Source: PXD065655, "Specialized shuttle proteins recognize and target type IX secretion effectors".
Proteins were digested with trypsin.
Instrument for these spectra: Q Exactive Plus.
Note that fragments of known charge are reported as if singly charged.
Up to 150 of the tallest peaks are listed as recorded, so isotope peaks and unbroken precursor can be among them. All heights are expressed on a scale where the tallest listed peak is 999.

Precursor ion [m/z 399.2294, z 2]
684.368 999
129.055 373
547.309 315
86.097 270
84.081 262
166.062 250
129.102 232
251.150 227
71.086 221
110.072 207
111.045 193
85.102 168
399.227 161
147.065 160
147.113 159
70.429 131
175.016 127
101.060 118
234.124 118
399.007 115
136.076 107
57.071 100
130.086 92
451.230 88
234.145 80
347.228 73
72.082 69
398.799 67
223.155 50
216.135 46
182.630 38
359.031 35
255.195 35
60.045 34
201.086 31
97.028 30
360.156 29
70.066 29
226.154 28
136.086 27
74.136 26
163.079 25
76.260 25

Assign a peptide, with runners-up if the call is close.
IHAELSK
Certainty: high, 99%
Competing matches: none in contention

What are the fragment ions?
[(60.045, "Imm-S"), (84.081, "Imm-K-NH3"), (86.097, "Imm-L/I"), (110.072, "Imm-H"), (129.102, "y1-H2O"), (130.086, "y1-NH3"), (147.113, "y1"), (201.086, "internal AE"), (216.135, "y2-H2O"), (223.155, "a2"), (234.145, "y2"), (251.150, "b2"), (347.228, "y3"), (399.227, "prec^2"), (451.230, "b4"), (547.309, "y5"), (684.368, "y6")]